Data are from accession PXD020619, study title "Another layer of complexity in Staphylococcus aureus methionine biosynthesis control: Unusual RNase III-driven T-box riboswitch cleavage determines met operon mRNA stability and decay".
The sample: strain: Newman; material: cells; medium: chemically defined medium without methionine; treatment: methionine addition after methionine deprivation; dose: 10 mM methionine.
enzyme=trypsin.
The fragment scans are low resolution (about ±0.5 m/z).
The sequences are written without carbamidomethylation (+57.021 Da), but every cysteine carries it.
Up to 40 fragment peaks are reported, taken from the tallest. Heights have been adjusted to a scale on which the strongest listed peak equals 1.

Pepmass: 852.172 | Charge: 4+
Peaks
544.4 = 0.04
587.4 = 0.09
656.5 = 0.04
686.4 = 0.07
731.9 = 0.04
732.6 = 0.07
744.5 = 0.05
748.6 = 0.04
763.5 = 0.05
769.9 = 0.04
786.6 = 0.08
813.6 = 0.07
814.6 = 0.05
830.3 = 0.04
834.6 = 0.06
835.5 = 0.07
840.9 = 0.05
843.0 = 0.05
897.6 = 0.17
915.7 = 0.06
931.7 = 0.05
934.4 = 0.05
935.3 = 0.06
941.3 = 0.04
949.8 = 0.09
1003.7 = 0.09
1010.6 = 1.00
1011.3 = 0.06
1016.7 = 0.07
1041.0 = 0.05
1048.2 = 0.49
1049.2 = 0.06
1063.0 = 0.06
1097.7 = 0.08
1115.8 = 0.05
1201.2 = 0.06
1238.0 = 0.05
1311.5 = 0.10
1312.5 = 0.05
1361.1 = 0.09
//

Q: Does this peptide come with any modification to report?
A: The answer is no.

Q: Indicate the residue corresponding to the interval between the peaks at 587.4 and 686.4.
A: A gap of 99.0 fits valine (V), residue mass 99.1.

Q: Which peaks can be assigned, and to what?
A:
* 587.4 = y5
* 686.4 = y6
* 769.9 = y13++
* 813.6 = y14++
* 1097.7 = y19++
* 786.6 = y20+++
* 1010.6 = y26+++
* 1048.2 = y27+++
* 834.6 = b14++
* 1311.5 = b22++

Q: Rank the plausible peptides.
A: TYLPEGPKYYPDDQISDHPEQFVVGEIIR
Est. probability: 99%